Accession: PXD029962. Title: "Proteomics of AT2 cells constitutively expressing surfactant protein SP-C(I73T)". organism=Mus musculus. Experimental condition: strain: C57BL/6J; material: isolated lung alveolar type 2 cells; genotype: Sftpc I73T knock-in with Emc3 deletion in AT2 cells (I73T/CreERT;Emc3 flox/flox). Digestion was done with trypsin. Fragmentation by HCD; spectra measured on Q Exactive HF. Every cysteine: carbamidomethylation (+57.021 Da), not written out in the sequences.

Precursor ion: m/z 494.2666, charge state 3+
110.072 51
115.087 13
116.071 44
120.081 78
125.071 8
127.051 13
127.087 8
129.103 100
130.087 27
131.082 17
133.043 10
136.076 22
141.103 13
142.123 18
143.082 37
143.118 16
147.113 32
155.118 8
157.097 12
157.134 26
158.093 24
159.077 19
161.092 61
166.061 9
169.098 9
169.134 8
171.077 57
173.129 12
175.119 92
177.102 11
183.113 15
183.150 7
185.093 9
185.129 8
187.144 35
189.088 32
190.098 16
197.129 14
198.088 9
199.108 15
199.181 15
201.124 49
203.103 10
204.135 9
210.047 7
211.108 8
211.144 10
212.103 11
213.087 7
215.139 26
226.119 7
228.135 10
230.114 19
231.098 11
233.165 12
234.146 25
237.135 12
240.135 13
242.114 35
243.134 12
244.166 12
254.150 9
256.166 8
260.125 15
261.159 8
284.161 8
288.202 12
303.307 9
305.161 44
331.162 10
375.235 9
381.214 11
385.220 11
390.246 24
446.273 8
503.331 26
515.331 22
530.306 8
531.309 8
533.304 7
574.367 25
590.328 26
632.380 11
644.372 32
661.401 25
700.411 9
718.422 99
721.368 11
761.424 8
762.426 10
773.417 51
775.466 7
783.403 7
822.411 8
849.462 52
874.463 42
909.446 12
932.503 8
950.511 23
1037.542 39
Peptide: TSAALSTMGSAISRK - 99%
PTMs: none
Chemical formula: C60H109N19O22S
Theoretical neutral mass: 1479.7715 Da
Measured neutral mass: 1479.778 Da
Labelled peaks:
y1-H2O: 129.103
y1-NH3: 130.087
y1: 147.113
a2: 161.092
b2-H2O: 171.077
b2: 189.088
internal-SAA-H2O: 212.103
internal-SAA: 230.114
b3-H2O: 242.114
internal-AAL: 256.166
b3: 260.125
b4: 331.162
y3: 390.246
y4: 503.331
y5: 574.367
y6-NH3: 644.372
y6: 661.401
y7-H2O: 700.411
y7: 718.422
y8: 849.462
y9-H2O: 932.503
y9: 950.511
y10: 1037.542